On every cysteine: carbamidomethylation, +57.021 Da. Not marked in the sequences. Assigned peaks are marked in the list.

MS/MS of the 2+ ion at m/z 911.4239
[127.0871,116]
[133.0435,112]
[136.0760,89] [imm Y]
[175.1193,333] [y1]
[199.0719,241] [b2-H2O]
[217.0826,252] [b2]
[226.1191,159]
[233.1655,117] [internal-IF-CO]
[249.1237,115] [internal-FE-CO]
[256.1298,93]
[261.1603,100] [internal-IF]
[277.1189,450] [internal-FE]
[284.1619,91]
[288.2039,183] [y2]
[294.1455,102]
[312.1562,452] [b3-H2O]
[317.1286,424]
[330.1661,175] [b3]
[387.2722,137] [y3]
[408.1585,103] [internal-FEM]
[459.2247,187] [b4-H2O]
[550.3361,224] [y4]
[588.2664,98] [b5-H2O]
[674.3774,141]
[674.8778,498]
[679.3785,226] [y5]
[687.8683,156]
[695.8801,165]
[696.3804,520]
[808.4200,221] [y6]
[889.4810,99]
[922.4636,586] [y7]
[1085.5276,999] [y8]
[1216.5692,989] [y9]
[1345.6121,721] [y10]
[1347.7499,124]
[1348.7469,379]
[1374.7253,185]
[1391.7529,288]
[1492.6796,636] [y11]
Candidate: ESIFEMYNEEYVLR (tentative, 50%); alternatively ESIFEMYNEEYVIR (tentative, 50%)
I/L variants: identical fragment masses.
Measured neutral mass: 1820.833 Da

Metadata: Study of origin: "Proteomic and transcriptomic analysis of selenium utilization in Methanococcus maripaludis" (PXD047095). The sample was sourced from Methanococcus maripaludis. Sample details: strain: JJ (DSM 2067); genome: CP026606; material: cells; medium: McSe medium. Digestion of the proteins employed trypsin. Instrument and fragmentation method: Q Exactive, HCD.